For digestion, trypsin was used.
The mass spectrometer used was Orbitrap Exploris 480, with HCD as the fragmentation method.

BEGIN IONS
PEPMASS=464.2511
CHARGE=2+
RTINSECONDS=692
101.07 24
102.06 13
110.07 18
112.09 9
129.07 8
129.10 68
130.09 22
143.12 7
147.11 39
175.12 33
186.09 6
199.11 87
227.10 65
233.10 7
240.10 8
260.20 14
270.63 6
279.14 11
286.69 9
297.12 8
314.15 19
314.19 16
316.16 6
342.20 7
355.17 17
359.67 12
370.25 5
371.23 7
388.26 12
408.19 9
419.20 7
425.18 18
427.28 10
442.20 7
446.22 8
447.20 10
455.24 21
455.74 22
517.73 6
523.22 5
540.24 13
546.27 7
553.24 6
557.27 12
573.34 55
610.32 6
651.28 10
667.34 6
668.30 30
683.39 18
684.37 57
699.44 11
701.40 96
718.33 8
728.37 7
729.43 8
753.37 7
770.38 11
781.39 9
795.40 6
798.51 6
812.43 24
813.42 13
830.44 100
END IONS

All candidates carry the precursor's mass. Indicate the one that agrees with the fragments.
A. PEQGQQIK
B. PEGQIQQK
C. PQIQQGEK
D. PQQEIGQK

PEQGQQIK, labeled A. Matched b and y ions: 11 for A, 5 for B, 3 for C and 3 for D.

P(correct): 99%
Peaks accounted for:
ion	m/z
y1	147.11
y2	260.20
y3	388.26
y5	573.34
y6	701.40
y7	830.44
b2	227.10
b3	355.17
b5	540.24
b6	668.30
b7	781.39
y1-18	129.10
y1-17	130.09
y3-18	370.25
y3-17	371.23
y6-17	684.37
y7-18	812.43
y7-17	813.42
b5-17	523.22
b6-17	651.28
a2	199.11
p-17(2+)	455.74
internal QG	186.09
internal QGQ	314.15
immonium Q	101.07
immonium E	102.06